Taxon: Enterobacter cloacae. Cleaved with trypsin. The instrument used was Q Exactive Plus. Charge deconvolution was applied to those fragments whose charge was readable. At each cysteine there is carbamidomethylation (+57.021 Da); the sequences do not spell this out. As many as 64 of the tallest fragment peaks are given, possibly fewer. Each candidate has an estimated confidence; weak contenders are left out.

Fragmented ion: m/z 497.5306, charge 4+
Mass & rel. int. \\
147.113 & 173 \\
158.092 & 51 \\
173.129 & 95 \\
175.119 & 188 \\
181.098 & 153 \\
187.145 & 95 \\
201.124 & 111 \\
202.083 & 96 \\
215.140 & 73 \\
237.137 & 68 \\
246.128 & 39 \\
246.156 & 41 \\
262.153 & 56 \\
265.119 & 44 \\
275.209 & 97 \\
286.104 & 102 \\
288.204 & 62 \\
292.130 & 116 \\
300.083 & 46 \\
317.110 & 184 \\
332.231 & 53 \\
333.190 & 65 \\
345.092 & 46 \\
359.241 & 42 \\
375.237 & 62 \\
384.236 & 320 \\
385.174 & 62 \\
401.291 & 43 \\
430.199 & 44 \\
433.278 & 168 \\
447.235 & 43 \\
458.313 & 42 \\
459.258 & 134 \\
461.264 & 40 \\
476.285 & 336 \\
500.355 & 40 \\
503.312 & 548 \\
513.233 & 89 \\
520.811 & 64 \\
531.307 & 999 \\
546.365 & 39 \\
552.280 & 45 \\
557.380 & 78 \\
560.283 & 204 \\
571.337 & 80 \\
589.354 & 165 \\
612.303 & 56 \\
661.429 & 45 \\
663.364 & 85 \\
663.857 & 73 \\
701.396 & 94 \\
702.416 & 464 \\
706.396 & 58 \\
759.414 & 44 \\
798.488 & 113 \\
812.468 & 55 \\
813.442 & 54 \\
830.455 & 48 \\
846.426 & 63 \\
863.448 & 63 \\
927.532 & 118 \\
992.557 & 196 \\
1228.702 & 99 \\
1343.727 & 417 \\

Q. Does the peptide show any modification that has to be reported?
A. None to report.

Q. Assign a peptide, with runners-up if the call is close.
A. RINFIDSTIEHTTALKK, 99%

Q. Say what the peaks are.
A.
* 147.113 = y1
* 275.209 = y2
* 384.236 = b3
* 503.312 = a4
* 520.811 = y9 2+
* 531.307 = b4
* 571.337 = y10 2+
* 661.429 = y6
* 663.364 = y12-H2O 2+
* 663.857 = y12-NH3 2+
* 759.414 = b6
* 798.488 = y7
* 927.532 = y8
* 1228.702 = y11
* 1343.727 = y12

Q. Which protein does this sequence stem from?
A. Uncharacterized protein (HWQ14_14500, A0A7H8UG22), residues 346 to 362.

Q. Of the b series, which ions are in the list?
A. b3, b4 and b6.

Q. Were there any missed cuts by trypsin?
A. 2 left uncut: after R1 and K16.